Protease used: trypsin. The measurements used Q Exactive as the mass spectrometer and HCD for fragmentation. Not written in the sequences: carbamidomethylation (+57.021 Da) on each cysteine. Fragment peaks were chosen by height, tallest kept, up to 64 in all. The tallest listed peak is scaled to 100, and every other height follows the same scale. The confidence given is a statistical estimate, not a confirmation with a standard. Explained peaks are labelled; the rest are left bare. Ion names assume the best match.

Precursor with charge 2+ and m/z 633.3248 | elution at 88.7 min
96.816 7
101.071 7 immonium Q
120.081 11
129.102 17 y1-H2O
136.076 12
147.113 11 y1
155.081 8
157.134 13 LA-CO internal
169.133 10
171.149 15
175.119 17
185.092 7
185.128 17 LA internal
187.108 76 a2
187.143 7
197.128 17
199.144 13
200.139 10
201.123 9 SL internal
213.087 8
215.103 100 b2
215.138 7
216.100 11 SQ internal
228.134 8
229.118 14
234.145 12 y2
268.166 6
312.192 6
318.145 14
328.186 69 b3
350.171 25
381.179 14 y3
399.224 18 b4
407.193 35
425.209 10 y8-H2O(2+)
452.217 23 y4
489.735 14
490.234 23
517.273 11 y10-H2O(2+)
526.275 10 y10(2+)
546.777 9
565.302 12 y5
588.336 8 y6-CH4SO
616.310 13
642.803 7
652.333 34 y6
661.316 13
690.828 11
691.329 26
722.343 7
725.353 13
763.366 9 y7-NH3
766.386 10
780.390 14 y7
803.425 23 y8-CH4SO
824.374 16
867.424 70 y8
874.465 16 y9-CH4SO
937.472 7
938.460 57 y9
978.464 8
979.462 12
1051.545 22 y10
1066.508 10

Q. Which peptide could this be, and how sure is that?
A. DVLASQSLAM[+15.9949]SK
Estimated probability: 0.99

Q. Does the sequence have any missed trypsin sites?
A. No missed cleavages.

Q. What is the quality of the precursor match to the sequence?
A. Since the calculated m/z is 633.3239, the error works out to +1.4 ppm.

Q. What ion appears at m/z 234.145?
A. At m/z 234.145: y2, corresponding to the last 2 residues (SK), charge 1+.